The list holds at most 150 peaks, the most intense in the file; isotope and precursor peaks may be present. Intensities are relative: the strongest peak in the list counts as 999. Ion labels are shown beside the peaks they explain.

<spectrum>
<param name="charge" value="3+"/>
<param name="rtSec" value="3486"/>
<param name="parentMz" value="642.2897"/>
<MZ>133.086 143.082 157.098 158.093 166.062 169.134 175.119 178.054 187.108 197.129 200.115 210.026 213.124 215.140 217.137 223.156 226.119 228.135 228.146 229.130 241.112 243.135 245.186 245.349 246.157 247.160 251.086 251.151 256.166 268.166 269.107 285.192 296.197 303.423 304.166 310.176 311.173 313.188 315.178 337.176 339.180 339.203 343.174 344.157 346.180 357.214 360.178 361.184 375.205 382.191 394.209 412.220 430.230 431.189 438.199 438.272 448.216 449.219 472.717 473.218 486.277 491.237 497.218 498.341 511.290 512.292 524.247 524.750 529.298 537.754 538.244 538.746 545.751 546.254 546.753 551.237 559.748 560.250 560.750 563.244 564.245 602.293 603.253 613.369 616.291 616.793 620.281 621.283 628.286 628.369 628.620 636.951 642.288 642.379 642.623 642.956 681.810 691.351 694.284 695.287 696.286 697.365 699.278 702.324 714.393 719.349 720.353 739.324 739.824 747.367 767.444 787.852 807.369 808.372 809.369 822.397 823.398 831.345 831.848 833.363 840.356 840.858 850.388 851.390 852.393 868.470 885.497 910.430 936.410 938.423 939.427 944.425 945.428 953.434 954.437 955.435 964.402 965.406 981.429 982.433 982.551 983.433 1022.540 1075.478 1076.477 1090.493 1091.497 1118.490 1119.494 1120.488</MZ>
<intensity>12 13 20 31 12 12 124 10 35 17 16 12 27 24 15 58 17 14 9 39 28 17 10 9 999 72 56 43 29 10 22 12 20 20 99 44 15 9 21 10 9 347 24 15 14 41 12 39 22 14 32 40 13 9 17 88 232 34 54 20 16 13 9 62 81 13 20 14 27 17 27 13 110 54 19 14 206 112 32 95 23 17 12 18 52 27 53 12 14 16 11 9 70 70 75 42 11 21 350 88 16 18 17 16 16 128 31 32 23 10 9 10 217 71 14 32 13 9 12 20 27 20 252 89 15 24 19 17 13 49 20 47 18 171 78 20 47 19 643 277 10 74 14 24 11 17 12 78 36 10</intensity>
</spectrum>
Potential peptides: unidentified

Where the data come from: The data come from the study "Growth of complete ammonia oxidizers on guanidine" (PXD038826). Sampled organism(s): Candidatus Nitrospira inopinata. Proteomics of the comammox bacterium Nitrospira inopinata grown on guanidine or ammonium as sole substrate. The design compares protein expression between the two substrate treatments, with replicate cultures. Peptides were generated by digestion with trypsin. Spectra from Q Exactive HF, fragmentation method HCD.